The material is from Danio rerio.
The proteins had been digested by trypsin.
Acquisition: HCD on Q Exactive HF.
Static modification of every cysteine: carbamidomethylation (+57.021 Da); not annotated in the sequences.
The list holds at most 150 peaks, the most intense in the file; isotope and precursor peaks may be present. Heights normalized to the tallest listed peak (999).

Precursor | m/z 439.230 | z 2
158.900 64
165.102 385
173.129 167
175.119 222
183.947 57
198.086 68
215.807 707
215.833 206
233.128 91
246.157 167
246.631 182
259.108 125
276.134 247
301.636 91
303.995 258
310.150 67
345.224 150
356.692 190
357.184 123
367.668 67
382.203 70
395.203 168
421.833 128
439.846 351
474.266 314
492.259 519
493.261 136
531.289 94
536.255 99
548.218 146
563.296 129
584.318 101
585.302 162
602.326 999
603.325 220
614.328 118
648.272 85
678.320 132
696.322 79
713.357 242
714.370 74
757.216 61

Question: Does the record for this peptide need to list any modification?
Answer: None.

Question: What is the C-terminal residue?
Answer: R = arginine.

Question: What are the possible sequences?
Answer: FQQEVAR (confidence 99%)

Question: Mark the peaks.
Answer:
175.119	y1
246.157	y2
259.108	b2-NH3
276.134	b2
345.224	y3
356.692	y6-H2O^2+
357.184	y6-NH3^2+
474.266	y4
584.318	y5-H2O
585.302	y5-NH3
602.326	y5
603.325	y5 13C
713.357	y6-NH3

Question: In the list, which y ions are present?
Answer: y1, y2, y3, y4 and y5.